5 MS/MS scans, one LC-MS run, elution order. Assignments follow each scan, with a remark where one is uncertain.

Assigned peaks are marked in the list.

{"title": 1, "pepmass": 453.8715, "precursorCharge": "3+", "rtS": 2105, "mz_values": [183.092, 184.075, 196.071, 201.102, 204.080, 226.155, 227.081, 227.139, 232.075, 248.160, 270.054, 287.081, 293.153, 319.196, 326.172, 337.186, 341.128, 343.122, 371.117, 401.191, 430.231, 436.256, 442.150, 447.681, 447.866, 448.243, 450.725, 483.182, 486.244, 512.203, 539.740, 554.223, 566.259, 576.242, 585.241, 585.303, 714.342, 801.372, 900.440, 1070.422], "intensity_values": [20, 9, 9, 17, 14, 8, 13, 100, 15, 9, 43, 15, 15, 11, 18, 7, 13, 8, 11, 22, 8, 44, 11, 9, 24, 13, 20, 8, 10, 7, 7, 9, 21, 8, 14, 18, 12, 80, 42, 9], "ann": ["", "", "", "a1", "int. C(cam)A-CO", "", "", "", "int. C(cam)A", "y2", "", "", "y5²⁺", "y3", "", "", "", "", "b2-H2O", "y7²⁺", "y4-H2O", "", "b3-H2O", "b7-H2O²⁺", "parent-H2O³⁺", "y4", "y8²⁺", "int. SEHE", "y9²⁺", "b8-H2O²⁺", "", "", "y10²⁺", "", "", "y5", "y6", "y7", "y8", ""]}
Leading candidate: (ac)-WC(cam)AVSEHEATK
Match confidence: very strong
Modifications: acetylation on the N-terminus and carbamidomethylation on C2
Backbone bonds with an ion: 9 of 10
Protein match: Serotransferrin (TF, P02787)
Protein positions: 27-37
Residues whose order the peaks leave open: T10-K11

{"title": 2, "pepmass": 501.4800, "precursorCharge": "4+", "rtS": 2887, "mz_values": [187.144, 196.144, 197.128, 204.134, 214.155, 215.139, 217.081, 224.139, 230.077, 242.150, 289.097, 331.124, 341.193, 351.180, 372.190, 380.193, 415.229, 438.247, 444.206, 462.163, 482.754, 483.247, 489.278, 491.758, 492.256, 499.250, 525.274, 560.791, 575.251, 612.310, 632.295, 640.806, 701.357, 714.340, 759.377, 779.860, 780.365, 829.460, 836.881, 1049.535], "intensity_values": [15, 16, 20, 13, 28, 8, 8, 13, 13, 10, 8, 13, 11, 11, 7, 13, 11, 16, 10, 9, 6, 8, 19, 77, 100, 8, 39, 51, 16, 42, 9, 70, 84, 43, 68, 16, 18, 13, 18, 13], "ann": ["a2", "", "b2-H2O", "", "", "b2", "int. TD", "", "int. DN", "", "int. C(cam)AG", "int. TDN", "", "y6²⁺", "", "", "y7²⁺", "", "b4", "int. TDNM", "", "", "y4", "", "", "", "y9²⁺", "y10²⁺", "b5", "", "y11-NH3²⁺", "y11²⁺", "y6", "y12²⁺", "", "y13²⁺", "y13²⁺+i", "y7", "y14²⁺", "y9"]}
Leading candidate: ITDNMFC(cam)AGYKPDEGKR isolated at M+1
Match confidence: moderate
Lower-ranked matches: ITDN(deam)MFC(cam)AGYKPDEGKR, very weak
Protein match: Prothrombin (F2, P00734)
Protein positions: 544-560

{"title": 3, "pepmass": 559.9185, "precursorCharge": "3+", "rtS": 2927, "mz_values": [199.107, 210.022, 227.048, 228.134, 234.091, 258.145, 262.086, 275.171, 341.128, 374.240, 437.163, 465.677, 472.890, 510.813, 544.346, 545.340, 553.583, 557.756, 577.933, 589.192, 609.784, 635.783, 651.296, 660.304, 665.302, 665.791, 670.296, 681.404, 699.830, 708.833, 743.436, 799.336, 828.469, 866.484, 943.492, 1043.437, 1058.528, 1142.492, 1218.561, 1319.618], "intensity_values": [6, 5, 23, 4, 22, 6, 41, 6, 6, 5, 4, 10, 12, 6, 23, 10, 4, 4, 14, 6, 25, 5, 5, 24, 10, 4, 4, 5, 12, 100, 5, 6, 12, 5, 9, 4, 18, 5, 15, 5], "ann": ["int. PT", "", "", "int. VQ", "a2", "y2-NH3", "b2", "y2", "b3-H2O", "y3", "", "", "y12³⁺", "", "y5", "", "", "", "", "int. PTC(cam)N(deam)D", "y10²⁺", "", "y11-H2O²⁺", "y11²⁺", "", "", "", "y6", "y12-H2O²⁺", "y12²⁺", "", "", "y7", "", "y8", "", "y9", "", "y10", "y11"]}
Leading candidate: TC(cam)PTC(cam)N(deam)DFHGLVQK
Match confidence: very strong
Modifications: carbamidomethylation on C2, carbamidomethylation on C5 and deamidation on N6
Backbone bonds with an ion: 10 of 13
Protein match: Protein kinase C-binding protein NELL2 (NELL2, Q99435)
Protein positions: 227-240
Residues whose order the peaks leave open: T1-C2, G10-L11, Q13-K14

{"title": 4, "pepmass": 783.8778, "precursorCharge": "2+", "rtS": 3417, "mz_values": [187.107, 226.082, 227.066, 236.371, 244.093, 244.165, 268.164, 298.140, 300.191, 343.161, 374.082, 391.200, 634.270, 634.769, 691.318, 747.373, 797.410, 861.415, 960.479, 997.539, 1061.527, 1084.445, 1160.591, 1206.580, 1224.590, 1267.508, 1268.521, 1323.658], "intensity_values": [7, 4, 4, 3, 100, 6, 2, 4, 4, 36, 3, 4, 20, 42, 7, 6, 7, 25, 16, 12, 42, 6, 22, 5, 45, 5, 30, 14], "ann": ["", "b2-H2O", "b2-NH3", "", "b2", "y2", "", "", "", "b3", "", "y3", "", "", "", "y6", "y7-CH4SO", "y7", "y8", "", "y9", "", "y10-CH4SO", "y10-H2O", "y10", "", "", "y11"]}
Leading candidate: DQVYTVNLNEM(ox)PK
Match confidence: very strong
Modifications: oxidation on M11
Backbone bonds with an ion: 8 of 12
Protein match: Semaphorin-6D (SEMA6D, Q8NFY4)
Protein positions: 75-87
Residues whose order the peaks leave open: D1-Q2, L8-E10, P12-K13

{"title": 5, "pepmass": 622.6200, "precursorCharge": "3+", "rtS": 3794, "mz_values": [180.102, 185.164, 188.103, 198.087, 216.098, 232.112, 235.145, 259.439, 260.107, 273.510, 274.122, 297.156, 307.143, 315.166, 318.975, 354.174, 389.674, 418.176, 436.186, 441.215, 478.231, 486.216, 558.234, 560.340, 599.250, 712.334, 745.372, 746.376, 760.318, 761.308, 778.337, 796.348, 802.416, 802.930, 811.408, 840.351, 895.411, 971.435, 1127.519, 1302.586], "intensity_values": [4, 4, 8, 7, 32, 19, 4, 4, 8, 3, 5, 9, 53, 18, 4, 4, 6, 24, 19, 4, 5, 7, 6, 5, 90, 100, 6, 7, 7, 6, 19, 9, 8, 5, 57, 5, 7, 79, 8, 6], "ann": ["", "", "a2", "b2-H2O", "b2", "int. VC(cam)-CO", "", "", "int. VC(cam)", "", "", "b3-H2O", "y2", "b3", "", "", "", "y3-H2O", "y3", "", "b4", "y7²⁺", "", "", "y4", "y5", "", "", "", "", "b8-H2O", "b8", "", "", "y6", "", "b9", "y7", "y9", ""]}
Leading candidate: NTVYSSSGVC(cam)VLYEC(cam)K
Match confidence: very strong
Modifications: carbamidomethylation on C10 and carbamidomethylation on C15
Backbone bonds with an ion: 11 of 15
Protein match: Protein kinase C-binding protein NELL2 (NELL2, Q99435)
Protein positions: 347-362
Residues whose order the peaks leave open: N1-T2, C15-K16

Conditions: The sample was taken from Homo sapiens. Recorded for this sample: material: cerebrospinal fluid microvesicles. Enzymatic digestion was performed using trypsin. Which fragmentation method? HCD.